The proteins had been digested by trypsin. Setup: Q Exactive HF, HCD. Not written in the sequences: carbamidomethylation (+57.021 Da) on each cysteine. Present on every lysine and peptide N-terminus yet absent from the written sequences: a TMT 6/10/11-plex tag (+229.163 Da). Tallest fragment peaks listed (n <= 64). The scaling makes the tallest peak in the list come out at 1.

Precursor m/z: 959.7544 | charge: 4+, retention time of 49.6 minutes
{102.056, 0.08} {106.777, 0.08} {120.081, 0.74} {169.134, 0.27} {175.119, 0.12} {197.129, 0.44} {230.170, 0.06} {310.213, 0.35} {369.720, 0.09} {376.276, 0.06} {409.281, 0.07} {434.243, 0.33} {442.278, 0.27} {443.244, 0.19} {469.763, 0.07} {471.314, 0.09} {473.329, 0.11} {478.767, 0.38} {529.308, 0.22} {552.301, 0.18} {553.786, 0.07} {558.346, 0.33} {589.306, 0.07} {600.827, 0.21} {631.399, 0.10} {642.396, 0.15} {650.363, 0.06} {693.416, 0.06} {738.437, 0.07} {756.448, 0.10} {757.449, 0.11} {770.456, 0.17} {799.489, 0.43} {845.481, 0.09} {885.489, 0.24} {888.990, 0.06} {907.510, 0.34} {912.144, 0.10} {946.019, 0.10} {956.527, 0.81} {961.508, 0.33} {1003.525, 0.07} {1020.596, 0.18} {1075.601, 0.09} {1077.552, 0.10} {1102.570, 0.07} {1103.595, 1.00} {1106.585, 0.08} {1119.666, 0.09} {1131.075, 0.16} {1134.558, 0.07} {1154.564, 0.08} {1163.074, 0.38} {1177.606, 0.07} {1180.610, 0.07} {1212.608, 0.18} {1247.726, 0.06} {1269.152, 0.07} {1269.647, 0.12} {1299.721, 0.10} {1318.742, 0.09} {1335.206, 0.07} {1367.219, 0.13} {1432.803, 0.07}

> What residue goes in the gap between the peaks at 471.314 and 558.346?
Peak-to-peak difference 87.032; matches serine (S), residue mass 87.032.

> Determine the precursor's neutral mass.
M = (m/z − 1.00728) × 4 = 3834.988 Da.

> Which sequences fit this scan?
QLSPTEAFPVLVGDM(ox)DNSGSLNAQVIHQLSPGLR [98%]

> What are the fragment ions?
Imm-E at 102.056, Imm-F at 120.081, int. PV-CO at 169.134, y1+ at 175.119, int. PV at 197.129, cleaved tag at 230.170, int. PVL at 310.213, int. PVLV at 409.281, y4+ at 442.278, b2+ at 471.314, y5+ at 529.308, b3+ at 558.346, y6+ at 642.396, b5-H2O+ at 738.437, b5+ at 756.448, y7+ at 770.456, y16++ at 845.481, b6+ at 885.489, y17++ at 888.990, y8+ at 907.510, y18++ at 946.019, b7+ at 956.527, y19++ at 1003.525, y9+ at 1020.596, a8+ at 1075.601, b8+ at 1103.595, y10+ at 1119.666, y22-CH4SO++ at 1131.075, y21++ at 1134.558, y22-NH3++ at 1154.564, y22++ at 1163.074, y23-CH4SO++ at 1180.610, y23++ at 1212.608, y11+ at 1247.726, y24++ at 1269.152, y24++ 13C at 1269.647, b10+ at 1299.721, y26-CH4SO++ at 1335.206, y26++ at 1367.219, y13+ at 1432.803

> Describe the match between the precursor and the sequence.
Calc. m/z 959.7517, error +2.8 ppm.

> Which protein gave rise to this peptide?
Mitochondrial import receptor subunit TOM40 homolog (Tomm40, Q75Q40), residues 140 to 173.

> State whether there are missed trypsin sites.
None.

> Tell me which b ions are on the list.
b2, b3, b5, b6, b7, b8 and b10.